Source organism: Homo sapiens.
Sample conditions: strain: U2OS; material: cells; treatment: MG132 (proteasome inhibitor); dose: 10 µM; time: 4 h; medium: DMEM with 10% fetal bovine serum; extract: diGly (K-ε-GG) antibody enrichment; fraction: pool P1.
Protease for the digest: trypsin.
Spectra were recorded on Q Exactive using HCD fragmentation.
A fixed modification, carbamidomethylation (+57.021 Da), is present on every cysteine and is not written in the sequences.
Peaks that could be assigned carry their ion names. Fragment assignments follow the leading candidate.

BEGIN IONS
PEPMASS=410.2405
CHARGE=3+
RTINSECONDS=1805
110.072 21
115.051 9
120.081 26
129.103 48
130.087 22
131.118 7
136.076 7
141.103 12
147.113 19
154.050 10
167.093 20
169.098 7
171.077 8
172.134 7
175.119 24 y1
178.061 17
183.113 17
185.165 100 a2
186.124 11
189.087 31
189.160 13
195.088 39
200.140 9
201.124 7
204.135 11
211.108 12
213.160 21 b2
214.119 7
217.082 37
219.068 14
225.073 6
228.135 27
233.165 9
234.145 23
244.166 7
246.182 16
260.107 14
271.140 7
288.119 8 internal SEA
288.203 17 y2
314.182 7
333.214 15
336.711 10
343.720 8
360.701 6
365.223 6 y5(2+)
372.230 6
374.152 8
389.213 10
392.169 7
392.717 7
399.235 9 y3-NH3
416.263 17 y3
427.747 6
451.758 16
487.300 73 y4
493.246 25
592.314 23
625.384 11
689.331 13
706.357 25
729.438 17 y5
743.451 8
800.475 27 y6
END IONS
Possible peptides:
* LVSEAK[GG]AQLR (confidence 0.99)
Mass error: +5.0 ppm | Bond coverage: 7 of 9 | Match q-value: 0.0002 | Organism: Homo sapiens